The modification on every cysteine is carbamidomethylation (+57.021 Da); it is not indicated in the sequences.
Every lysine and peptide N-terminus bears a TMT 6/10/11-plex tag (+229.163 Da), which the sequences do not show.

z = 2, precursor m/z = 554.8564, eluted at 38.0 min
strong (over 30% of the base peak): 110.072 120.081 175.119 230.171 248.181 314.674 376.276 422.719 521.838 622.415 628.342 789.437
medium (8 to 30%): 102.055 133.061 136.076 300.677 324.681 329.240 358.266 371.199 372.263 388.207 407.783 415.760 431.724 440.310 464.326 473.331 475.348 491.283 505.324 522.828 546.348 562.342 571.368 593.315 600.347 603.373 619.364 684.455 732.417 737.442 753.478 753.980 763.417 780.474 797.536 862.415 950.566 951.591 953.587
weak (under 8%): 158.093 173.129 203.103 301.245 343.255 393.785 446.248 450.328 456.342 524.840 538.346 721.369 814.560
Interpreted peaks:
ion	m/z
y1 +R	175.119
y4 +ILH	538.346
y6 +LE	780.474
b1 +V	329.240
b3 +LE	571.368
b4 +I	684.455
b5 +L	797.536
y1-NH3	158.093
a1	301.245
precursor-NH3 2+	546.348
imm. E	102.055
imm. H	110.072
whole tag	230.171
Proposed sequence: VLEILHR
P(correct): 98%
Other possibilities: n/a
Chemical formula: C48[13C]4H90N13[15N]O12
Monoisotopic mass: 1107.6967 Da
Mass error: +1.4 ppm
Cleavages seen: 5 of 6
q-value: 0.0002
Order taken from the database: L2-E3
Likely interfering peptide: PLYEGLGSGGEK, charge 3, m/z 555.65; its peaks: y1 376.276, b2 440.310, y3 562.342, b3 603.373, y4 619.364, b4 732.417, y6 763.417, b5 789.437

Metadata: Organism: Rattus norvegicus. Sample conditions: material: adenohypophysis; multiplexed conditions: negative control and GnRH (gonadorelin) treated. The digesting enzyme was trypsin. MS2 spectra: HCD, acquired on Q Exactive HF.